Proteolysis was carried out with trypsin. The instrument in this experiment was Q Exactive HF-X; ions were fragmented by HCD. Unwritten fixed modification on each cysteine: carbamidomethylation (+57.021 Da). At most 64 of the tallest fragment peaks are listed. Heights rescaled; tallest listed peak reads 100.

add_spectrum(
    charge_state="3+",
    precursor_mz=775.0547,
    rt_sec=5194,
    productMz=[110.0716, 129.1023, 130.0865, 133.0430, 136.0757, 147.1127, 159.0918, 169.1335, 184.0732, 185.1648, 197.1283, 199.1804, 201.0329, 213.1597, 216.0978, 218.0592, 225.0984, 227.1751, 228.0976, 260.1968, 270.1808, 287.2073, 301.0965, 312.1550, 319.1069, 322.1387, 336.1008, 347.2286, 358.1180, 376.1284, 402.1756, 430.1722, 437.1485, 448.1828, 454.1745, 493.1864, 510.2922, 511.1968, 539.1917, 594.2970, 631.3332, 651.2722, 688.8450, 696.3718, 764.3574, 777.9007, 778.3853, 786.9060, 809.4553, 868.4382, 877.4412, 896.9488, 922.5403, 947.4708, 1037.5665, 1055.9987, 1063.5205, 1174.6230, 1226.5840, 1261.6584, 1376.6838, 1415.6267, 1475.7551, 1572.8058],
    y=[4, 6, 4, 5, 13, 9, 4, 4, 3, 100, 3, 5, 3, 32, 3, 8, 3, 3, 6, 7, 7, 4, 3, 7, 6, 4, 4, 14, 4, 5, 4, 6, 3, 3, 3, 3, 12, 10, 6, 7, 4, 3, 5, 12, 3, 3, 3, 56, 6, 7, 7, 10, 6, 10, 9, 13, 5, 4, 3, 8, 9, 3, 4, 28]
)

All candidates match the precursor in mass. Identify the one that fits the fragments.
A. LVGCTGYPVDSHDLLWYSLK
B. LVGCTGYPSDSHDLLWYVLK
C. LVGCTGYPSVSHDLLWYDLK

A
Matched b and y ions: 22 for A, 11 for B and 11 for C.

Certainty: very strong
Explained peaks: H immonium at 110.0716 | y1-H2O at 129.1023 | y1-NH3 at 130.0865 | C(cam) immonium at 133.0430 | Y immonium at 136.0757 | y1 at 147.1127 | W immonium at 159.0918 | PV-CO internal at 169.1335 | a2 at 185.1648 | PV internal at 197.1283 | LL-CO internal at 199.1804 | b2 at 213.1597 | GC internal at 218.0592 | SH internal at 225.0984 | LL internal at 227.1751 | y2 at 260.1968 | b3 at 270.1808 | GCT-H2O internal at 301.0965 | PVD internal at 312.1550 | GCT internal at 319.1069 | TGY internal at 322.1387 | y3 at 347.2286 | GCTG internal at 376.1284 | y4 at 510.2922 | y10^2+ at 631.3332 | PVDSHD internal at 651.2722 | y11^2+ at 688.8450 | y5 at 696.3718 | y13-H2O^2+ at 777.9007 | y13^2+ at 786.9060 | y6 at 809.4553 | y14^2+ at 868.4382 | y15^2+ at 896.9488 | y7 at 922.5403 | b9 at 947.4708 | y8 at 1037.5665 | y18^2+ at 1055.9987 | y9 at 1174.6230 | y10 at 1261.6584 | y11 at 1376.6838 | y12 at 1475.7551 | y13 at 1572.8058